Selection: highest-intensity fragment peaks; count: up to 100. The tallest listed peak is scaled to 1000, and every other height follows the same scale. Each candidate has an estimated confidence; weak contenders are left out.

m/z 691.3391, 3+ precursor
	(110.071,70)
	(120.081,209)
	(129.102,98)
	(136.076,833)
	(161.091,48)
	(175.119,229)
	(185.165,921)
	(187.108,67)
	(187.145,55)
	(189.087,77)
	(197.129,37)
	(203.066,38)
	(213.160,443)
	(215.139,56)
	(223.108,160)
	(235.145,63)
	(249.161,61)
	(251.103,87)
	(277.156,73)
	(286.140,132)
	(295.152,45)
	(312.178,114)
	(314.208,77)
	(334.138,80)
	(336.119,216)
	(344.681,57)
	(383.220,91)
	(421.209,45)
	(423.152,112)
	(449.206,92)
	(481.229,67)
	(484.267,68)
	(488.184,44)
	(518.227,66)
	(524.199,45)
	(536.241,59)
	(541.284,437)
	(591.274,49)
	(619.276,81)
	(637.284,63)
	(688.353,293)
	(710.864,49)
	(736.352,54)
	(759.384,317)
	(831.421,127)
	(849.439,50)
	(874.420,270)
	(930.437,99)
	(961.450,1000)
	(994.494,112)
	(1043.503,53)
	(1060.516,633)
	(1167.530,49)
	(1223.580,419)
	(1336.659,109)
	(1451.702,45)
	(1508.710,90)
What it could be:
- ILSSYGDVYISDAFGTAHR (prob. 99%)
Calculated mass: 2071.0011 Da
Error: -2.7 ppm
Matched intensity: 56%
Bond coverage: 13 of 18
Fragment annotation: 110.071 (imm(H)), 120.081 (imm(F)), 136.076 (imm(Y)), 175.119 (y1), 203.066 (internal-SD), 223.108 (internal-SY-CO), 249.161 (internal-YI-CO), 251.103 (internal-SY), 277.156 (internal-YI), 295.152 (y2-NH3), 312.178 (y2), 314.208 (b3), 334.138 (internal-DAF), 336.119 (internal-YGD), 344.681 (y6²⁺), 383.220 (y3), 423.152 (internal-SYGD), 481.229 (y9²⁺), 484.267 (y4), 541.284 (y5), 688.353 (y6), 736.352 (b7), 759.384 (y7), 874.420 (y8), 961.450 (y9), 1336.659 (y12), 1451.702 (y13), 1508.710 (y14)

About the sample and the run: Experimental condition: organism: Blastocrithidia nonstop; strain: p57; material: cells; extract: tryptic peptides (FASP). The sample was digested using trypsin. Which instrument and fragmentation? LTQ Orbitrap Elite and HCD.